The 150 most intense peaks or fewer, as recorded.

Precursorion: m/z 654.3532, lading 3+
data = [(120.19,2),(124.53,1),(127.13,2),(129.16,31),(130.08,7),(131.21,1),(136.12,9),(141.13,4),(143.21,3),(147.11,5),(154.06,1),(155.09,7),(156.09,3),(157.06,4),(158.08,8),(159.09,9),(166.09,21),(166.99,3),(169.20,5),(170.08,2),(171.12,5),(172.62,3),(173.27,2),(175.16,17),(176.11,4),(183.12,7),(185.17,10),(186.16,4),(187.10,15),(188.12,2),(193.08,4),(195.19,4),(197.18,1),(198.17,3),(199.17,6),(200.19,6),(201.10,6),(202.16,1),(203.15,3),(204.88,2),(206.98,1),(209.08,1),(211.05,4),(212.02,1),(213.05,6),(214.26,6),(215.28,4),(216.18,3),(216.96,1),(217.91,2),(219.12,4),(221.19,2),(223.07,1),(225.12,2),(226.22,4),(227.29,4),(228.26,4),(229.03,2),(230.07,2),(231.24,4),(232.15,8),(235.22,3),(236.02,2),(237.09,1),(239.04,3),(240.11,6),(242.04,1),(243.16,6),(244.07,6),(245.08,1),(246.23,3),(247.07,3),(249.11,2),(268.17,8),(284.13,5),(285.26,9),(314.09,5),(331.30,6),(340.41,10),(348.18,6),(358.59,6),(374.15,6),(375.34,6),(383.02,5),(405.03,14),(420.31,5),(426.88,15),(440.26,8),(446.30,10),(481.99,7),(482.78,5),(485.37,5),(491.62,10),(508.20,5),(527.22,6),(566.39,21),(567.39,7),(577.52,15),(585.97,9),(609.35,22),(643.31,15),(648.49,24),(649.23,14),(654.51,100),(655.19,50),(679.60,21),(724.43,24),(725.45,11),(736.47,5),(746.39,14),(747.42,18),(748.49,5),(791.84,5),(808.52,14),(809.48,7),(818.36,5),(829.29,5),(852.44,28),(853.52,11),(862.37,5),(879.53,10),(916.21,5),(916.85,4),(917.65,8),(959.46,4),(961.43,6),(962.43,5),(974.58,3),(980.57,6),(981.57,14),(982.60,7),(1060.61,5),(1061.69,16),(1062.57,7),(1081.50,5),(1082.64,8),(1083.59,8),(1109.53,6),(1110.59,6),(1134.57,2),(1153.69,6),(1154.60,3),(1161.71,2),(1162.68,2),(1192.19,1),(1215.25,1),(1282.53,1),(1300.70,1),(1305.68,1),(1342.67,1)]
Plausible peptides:
- QRPALLEATEKDYASLR (confidence 0.99)
Chemical formula: C85H141N25O28; Error: -0.0 ppm; Intensity explained: 35%; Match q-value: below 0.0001; Species: Mycolicibacterium smegmatis; Precursor neutral mass: 1960.038 Da
Explained peaks:
136.12  Imm-Y
143.21  b2++
175.16  y1
227.29  b4++
268.17  b2-NH3
285.26  b2
340.41  b6++
405.03  b7++
426.88  y7++
440.26  b8++
446.30  y4
491.62  y8++
566.39  b5
567.39  b5 isotope
577.52  y10++
609.35  y5
648.49  precursor-H2O+++
679.60  b6
724.43  y6
725.45  y6 isotope
746.39  y13-NH3++ or y13-H2O++
808.52  b7
809.48  b7 isotope
852.44  y7
853.52  y7 isotope
879.53  b8
980.57  b9
981.57  y8
982.60  y8 isotope
1082.64  y9
1153.69  y10
1154.60  y10 isotope
1282.53  y11

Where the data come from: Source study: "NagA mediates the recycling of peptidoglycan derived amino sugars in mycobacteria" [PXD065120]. The origin of the sample is Mycolicibacterium smegmatis. Recorded for this sample: material: whole cells; medium: Middlebrook 7H9; time: mid-exponential phase (OD600 0.8); genotype: wild type. The enzyme used for digestion was trypsin. The instrument was Orbitrap Fusion. Fragment masses are of low resolution, good to about 0.5 m/z.